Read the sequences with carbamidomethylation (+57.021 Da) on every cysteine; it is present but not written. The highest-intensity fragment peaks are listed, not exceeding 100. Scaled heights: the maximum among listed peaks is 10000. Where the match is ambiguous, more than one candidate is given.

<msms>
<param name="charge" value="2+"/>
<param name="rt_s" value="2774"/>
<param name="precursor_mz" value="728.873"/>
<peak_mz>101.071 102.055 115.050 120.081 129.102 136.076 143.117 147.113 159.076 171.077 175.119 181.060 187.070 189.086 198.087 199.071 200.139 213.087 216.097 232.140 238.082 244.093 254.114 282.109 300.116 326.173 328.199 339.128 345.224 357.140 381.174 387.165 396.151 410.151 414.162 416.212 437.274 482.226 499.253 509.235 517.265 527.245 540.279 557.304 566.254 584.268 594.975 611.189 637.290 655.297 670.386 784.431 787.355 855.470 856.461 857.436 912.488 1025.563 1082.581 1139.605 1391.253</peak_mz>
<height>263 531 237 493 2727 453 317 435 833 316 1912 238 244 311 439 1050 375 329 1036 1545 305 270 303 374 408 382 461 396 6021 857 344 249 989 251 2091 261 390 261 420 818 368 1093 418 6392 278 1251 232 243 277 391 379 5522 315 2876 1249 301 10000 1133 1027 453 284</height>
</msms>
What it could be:
1. ESTGGLGAGGIPDIGR (high, 99%)
Modified residues: none; Elemental formula: C60H101N19O23; Theoretical neutral mass: 1455.7318 Da; Species: Helicobacter pylori; Precursor neutral mass: 1455.731 Da; Stretches of unproven order: E1-T3, P12-D13
Peak assignments: 912.488 is y10; 557.304 is y5; 345.224 is y3; 784.431 is y8; 855.470 is y9; 414.162 is b5-H2O; 175.119 is y1; 232.140 is y2; 584.268 is b7-H2O; 1025.563 is y11; 527.245 is b6-H2O; 199.071 is b2-H2O; 216.097 is internal-TGG; 1082.581 is y12; 357.140 is b4-H2O; 159.076 is internal-TG; 102.055 is a1; 328.199 is y3-NH3; 1139.605 is y13; 198.087 is internal-TGG-H2O; 540.279 is y5-NH3; 300.116 is b3-H2O; 655.297 is b8-H2O; 326.173 is internal-IPD; 670.386 is y6; 213.087 is internal-PD; 787.355 is b10; 189.086 is a2; 115.050 is internal-GG

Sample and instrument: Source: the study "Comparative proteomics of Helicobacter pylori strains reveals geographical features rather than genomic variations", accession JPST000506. Conditions of this sample: organism: Helicobacter pylori. Peptides were produced with trypsin as the protease.